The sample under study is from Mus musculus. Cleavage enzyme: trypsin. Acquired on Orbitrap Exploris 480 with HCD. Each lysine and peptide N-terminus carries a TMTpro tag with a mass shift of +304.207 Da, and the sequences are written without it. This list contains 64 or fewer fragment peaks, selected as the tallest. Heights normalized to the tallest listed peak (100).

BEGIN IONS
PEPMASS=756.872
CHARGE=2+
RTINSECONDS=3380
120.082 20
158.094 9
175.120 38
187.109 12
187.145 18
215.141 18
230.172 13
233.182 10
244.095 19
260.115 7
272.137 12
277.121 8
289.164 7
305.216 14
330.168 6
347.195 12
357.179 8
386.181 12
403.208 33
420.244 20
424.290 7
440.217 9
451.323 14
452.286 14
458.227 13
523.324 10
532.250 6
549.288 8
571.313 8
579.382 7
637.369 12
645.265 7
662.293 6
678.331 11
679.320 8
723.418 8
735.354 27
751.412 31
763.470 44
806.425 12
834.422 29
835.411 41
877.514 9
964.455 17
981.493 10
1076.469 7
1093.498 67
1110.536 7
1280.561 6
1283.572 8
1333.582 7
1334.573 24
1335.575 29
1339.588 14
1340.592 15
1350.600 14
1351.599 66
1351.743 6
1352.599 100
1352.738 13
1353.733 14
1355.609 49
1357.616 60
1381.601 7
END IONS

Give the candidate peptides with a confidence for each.
DEEGVFENNR
Confidence: near certain, 99%
Close rivals: none in contention

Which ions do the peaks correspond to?
175.120 is y1, 289.164 is y2, 403.208 is y3, 532.250 is y4, 679.320 is y5, 835.411 is y7, 964.455 is y8, 1093.498 is y9, 420.244 is b1, 549.288 is b2, 678.331 is b3, 735.354 is b4, 834.422 is b5, 981.493 is b6, 1110.536 is b7, 158.094 is y1-17, 272.137 is y2-17, 386.181 is y3-17, 662.293 is y5-17, 1076.469 is y9-17, 806.425 is a5, 120.082 is immonium F, 305.216 is tag ion
Another precursor seems to contribute: FANNPSQK (2+), giving 451.323 is y1, 523.324 is b2, 579.382 is y2, 637.369 is b3, 751.412 is b4, 763.470 is y4, 877.514 is y5